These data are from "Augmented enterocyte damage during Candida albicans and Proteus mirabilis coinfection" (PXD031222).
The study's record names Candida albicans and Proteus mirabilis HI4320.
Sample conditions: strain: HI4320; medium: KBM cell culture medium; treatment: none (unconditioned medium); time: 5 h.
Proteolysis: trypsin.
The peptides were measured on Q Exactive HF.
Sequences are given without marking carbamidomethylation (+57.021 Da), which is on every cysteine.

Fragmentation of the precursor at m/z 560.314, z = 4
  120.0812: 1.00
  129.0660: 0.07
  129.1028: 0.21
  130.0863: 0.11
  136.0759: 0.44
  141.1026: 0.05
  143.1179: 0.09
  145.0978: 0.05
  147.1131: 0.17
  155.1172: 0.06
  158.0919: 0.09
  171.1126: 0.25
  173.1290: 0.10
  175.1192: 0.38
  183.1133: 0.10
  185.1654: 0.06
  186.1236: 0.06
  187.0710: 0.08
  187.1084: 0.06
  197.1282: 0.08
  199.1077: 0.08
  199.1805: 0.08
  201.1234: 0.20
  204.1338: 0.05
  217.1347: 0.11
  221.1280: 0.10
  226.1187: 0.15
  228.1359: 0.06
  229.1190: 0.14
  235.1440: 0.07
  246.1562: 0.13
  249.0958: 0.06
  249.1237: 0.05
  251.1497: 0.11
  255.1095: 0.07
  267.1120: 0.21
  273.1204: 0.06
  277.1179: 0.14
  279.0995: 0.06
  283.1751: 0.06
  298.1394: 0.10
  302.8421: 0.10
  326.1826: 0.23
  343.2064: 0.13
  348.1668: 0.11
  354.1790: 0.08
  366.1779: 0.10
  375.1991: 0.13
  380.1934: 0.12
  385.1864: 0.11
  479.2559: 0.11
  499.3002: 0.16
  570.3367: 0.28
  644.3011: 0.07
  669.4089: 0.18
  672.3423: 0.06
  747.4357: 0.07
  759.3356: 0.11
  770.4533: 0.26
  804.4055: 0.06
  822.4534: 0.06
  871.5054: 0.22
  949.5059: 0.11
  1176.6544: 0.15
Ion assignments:
- y1 +R, 175.1192
- y2 +A, 246.1562
- y3 +P, 343.2064
- y5 +GV, 499.3002
- y6 +A, 570.3367
- y7 +V, 669.4089
- y8 +T, 770.4533
- y9 +T, 871.5054
- y12 +PAH, 1176.6544
- b2 +IG, 171.1126
- y1-NH3, 158.0919
- y3-NH3, 326.1826
- a2, 143.1179
- int. VAG, 228.1359
- int. GAGS, 273.1204
- int. HEV-H2O, 348.1668
- int. HEV, 366.1779
- int. LHE, 380.1934
Candidate: IGAGSVVLHEVPAHTTVAGVPAR, strong, 90%
Mods: none | Calculated mass: 2237.2280 Da | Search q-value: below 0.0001 | Protein match: Serine acetyltransferase (cysE, B4F141) | Position in protein: 220-242 | Organism: Proteus mirabilis | Measured neutral mass: 2237.227 Da